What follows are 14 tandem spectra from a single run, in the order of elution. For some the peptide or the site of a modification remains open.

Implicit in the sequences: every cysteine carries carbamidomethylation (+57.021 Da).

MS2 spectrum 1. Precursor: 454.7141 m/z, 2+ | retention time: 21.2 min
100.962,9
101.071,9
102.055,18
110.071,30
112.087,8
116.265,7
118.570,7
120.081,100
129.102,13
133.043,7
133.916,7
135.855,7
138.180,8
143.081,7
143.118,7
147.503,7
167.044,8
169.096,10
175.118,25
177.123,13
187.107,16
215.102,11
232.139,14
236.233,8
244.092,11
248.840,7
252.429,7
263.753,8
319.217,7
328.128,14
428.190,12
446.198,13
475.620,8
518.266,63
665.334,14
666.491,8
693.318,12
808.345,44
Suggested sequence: ENFGTQGR
Confidence: 0.60
Other candidates: n/a
Peak assignments: imm. Q = 101.071, a1 = 102.055, imm. R-NH3 = 112.087, imm. F = 120.081, y1 = 175.118, y2 = 232.139, b2 = 244.092, precursor-NH3^2 = 446.198, y5 = 518.266, y6 = 665.334

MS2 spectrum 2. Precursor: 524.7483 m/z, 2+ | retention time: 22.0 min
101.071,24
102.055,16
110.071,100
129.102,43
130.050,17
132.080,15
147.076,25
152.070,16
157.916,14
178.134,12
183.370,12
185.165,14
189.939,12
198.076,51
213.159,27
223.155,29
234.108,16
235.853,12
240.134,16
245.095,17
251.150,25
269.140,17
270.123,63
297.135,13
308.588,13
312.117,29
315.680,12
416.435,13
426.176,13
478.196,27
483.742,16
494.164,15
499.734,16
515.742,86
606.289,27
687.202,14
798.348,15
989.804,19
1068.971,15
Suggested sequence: unidentified

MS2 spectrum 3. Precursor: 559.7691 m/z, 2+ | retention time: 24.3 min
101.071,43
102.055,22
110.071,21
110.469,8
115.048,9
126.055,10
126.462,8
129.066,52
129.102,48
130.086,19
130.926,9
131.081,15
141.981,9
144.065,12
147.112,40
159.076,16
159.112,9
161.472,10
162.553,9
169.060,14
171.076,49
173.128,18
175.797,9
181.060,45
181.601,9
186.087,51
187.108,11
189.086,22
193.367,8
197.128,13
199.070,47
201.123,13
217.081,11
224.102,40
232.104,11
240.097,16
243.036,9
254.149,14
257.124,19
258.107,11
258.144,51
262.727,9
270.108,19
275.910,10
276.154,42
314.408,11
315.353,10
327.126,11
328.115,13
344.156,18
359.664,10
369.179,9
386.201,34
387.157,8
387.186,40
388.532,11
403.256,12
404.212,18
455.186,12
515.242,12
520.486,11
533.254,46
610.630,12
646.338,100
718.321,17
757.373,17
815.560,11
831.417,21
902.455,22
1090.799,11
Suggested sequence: ESAGQLEQEK
Confidence: 0.99
Other candidates: n/a
Bonds covered: 7 of 9
Protein match: BAG family molecular chaperone regulator 2 (Bma-unc-23, A0A4E9FMA6)
Order not fixed by the main ion series: E1-S2, G4-Q5
Peak assignments: imm. Q = 101.071, a1 = 102.055, int(AG) = 129.066, y1-H2O = 129.102, y1-NH3 = 130.086, int(SA-CO) = 131.081, y1 = 147.112, int(SA) = 159.076, int(GQ) = 186.087, a2 = 189.086, b2-H2O = 199.070, b2 = 217.081, int(EQ-H2O) = 240.097, int(AGQ) = 257.124, int(EQ) = 258.107, y2-H2O = 258.144, b3-H2O = 270.108, y2 = 276.154, b4-H2O = 327.126, int(SAGQ) = 344.156, y3-H2O = 386.201, y3-NH3 = 387.186, y3 = 404.212, b5-H2O = 455.186, y4-H2O = 515.242, y4 = 533.254, y5 = 646.338, y6-NH3 = 757.373, y7 = 831.417, y8 = 902.455

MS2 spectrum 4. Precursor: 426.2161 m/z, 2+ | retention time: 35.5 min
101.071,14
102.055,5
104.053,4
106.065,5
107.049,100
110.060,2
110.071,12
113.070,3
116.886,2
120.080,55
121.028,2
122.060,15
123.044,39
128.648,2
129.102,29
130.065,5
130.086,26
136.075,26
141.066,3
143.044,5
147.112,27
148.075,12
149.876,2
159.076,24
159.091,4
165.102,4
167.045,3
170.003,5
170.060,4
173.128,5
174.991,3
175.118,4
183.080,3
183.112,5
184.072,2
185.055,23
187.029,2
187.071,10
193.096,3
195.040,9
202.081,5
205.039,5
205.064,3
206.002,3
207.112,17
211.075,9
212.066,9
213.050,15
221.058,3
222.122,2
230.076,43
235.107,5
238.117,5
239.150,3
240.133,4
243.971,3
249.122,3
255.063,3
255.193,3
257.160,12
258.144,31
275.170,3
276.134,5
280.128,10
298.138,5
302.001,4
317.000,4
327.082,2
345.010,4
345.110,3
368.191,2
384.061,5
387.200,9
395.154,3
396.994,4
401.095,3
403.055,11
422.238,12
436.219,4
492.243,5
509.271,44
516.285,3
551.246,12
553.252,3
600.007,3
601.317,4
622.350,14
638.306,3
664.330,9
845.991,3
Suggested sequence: DNISFQK
Confidence: 0.90
Other candidates: n/a
Bonds covered: 5 of 6
Protein match: BMA-PQN-22 (Bma-pqn-22, A0A4E9ETY6)
Order not fixed by the main ion series: D1-N2
Peak assignments: imm. Q = 101.071, imm. F = 120.080, y1-H2O = 129.102, y1-NH3 = 130.086, y1 = 147.112, a2 = 202.081, b2-H2O = 212.066, b2-NH3 = 213.050, b2 = 230.076, y2-H2O = 257.160, y2-NH3 = 258.144, y2 = 275.170, y3 = 422.238, y4-NH3 = 492.243, y4 = 509.271, y5 = 622.350

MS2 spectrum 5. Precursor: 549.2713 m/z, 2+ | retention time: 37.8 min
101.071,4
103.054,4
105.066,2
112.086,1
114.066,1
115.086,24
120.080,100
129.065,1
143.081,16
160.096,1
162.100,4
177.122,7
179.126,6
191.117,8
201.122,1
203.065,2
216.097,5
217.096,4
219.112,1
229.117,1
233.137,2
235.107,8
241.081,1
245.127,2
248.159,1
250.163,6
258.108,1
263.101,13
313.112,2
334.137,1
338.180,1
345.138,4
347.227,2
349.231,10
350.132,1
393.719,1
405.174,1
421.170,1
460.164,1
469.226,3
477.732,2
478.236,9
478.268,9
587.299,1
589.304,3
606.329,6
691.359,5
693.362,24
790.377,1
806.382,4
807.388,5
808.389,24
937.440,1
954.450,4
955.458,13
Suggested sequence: not identified

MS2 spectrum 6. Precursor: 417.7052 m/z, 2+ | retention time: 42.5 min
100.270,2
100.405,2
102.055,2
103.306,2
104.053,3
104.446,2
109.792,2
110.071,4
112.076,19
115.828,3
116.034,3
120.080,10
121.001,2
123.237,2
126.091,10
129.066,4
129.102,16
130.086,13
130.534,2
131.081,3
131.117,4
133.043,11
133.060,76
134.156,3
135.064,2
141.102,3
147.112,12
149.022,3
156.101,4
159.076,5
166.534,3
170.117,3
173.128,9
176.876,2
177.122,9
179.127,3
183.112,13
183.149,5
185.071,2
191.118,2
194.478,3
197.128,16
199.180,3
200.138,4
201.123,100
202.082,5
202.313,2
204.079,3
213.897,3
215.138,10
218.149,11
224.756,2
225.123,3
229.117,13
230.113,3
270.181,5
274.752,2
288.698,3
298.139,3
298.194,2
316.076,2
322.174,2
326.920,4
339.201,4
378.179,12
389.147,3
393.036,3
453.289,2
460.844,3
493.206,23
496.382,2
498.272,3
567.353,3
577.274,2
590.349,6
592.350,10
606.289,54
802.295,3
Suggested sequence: DLIDCAK
Confidence: 0.90
Other candidates: n/a
Bonds covered: 5 of 6
Protein match: Vinculin (Bma-deb-1, A0A0K0JS71)
Order not fixed by the main ion series: D1-L2
Peak assignments: y1-H2O = 129.102, y1-NH3 = 130.086, imm. C(cam) = 133.043, y1 = 147.112, y2-H2O = 200.138, a2 = 201.123, y2 = 218.149, b2 = 229.117, y3 = 378.179, int(IDC) = 389.147, y4 = 493.206, y5 = 606.289

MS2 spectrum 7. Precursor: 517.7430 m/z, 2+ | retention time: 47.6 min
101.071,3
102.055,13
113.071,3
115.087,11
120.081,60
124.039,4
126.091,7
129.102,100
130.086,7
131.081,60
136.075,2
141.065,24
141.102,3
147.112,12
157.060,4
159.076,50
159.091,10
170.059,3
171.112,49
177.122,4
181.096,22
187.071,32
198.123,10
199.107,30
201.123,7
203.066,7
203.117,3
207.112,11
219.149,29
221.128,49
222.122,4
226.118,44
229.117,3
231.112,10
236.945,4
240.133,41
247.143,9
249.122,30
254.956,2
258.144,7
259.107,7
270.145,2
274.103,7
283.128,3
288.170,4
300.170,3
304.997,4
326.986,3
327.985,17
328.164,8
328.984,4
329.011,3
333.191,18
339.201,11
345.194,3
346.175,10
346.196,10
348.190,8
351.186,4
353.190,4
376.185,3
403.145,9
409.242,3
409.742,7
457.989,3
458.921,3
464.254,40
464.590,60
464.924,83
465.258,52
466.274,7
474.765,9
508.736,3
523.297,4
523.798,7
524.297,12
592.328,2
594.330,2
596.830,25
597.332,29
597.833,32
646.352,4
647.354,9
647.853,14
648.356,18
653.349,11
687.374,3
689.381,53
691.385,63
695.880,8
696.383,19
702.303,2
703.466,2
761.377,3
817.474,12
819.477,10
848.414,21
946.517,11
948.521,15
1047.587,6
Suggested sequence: GESDAEIWK
Confidence: 0.60
Other candidates: n/a
Peak assignments: imm. E = 102.055, y1-H2O = 129.102, y1-NH3 = 130.086, y1 = 147.112, a2 = 159.076, imm. W = 159.091, b2 = 187.071, b3 = 274.103, y2 = 333.191, precursor-H2O^2 = 508.736, y5 = 646.352, y6 = 761.377, y7 = 848.414

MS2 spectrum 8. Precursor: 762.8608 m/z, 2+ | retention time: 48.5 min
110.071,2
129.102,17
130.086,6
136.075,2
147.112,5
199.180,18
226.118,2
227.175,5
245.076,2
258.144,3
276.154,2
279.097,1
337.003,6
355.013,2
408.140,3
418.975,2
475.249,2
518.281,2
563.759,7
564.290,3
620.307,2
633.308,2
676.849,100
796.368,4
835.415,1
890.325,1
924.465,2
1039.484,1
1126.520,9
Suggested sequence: none found

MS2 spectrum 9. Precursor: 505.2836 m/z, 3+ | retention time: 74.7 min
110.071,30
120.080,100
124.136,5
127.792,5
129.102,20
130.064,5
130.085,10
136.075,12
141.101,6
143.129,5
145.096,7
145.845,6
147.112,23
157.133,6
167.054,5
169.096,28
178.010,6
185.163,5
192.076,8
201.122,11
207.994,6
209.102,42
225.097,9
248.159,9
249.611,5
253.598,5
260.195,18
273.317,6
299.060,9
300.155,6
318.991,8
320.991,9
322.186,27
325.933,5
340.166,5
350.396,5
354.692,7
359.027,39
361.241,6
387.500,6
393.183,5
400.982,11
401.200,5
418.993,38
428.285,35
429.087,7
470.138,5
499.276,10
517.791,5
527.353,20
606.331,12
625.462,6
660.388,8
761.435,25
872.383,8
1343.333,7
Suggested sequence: AHLINGFTDIALTK
Confidence: 0.99
Other candidates: n/a
Bonds covered: 8 of 13
Order not fixed by the main ion series: A1-H2, I4-G6, D9-A11
Peak assignments: imm. H = 110.071, imm. F = 120.080, y1-H2O = 129.102, y1-NH3 = 130.085, y1 = 147.112, b2 = 209.102, y2 = 248.159, int(DIA) = 300.155, b3 = 322.186, y3 = 361.241, int(TDIA) = 401.200, precursor-H2O^3 = 499.276, y5-H2O = 527.353, b6 = 606.331, y6 = 660.388, y7 = 761.435

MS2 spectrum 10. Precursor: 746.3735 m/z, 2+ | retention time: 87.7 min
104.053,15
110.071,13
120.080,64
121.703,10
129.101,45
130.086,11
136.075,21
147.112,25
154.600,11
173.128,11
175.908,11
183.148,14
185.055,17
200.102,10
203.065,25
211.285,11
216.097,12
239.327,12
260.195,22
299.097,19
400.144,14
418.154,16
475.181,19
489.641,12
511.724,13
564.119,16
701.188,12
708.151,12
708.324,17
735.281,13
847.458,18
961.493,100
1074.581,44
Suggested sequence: unidentified

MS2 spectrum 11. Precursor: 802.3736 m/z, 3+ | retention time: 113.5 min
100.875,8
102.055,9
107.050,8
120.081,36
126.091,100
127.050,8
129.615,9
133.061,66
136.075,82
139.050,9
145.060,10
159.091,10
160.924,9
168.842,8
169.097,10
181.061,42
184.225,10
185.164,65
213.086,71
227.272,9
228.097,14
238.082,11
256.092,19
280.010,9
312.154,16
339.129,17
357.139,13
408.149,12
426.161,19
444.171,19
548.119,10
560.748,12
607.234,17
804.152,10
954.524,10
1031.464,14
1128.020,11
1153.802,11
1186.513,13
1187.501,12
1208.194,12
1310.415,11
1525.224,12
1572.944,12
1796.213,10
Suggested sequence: unidentified

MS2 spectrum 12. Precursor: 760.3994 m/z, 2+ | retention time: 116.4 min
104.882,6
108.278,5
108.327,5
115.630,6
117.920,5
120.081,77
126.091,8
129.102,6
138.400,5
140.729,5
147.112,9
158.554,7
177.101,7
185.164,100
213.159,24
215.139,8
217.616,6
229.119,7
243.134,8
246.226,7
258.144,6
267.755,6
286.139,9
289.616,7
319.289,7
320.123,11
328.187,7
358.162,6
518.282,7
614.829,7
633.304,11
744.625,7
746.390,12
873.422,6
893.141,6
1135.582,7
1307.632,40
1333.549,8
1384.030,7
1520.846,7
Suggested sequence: VIDGFEILDELEK
Confidence: 0.95
Other candidates: n/a
Bonds covered: 7 of 12
Protein match: peptidylprolyl isomerase (Bma-cyn-10, A0A0K0J2T0)
Order not fixed by the main ion series: V1-I2, F5-I7, E10-E12
Peak assignments: imm. F = 120.081, y1-H2O = 129.102, y1 = 147.112, a2 = 185.164, b2 = 213.159, int(EI-CO) = 215.139, int(ID) = 229.119, int(EI) = 243.134, y2-H2O = 258.144, int(IDG) = 286.139, int(DGF) = 320.123, b3 = 328.187, int(LDE) = 358.162, y4 = 518.282, y5 = 633.304, y6 = 746.390, y9 = 1135.582, y11 = 1307.632

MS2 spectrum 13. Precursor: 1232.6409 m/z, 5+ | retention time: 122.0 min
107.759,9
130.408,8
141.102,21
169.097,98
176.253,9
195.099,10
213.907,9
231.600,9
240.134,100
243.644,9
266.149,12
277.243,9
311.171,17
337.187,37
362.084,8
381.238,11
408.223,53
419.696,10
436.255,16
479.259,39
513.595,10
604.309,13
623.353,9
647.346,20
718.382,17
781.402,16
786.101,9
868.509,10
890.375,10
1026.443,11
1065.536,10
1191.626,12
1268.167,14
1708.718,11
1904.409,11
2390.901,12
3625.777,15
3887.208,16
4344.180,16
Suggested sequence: unidentified

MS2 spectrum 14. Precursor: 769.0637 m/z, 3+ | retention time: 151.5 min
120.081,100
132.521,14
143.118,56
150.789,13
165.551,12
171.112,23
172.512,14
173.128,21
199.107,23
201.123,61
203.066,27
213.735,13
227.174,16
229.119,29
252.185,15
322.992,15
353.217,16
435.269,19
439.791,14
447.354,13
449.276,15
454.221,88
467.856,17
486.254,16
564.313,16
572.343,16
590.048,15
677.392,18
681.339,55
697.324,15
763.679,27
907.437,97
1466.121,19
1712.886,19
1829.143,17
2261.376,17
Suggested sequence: GLLDSLLSLISDGNPETSASSTK
Confidence: 0.60
Other candidates: n/a
Peak assignments: a2 = 143.118, b2 = 171.112, y9^2 = 454.221, b5 = 486.254, y7 = 681.339, y14^2 = 697.324, y9 = 907.437

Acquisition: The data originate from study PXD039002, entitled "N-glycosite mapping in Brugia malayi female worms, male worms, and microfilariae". The sample was taken from Brugia malayi. The study maps N-linked glycosylation sites across the proteome of the filarial parasite Brugia malayi at three host stages: adult female worms, adult male worms and microfilariae. Tryptic peptides were deglycosylated with PNGase F in 18O water, either without enrichment (total) or after Fbs1-GYR enrichment of N-glycopeptides. Each stage sample was a pooled lysate analysed in technical triplicate. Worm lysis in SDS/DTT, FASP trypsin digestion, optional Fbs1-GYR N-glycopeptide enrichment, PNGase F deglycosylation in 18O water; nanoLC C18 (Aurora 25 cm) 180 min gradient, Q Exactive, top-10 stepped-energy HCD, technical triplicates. Protein digestion was performed with trypsin. Instrument = Q Exactive; fragmentation = HCD.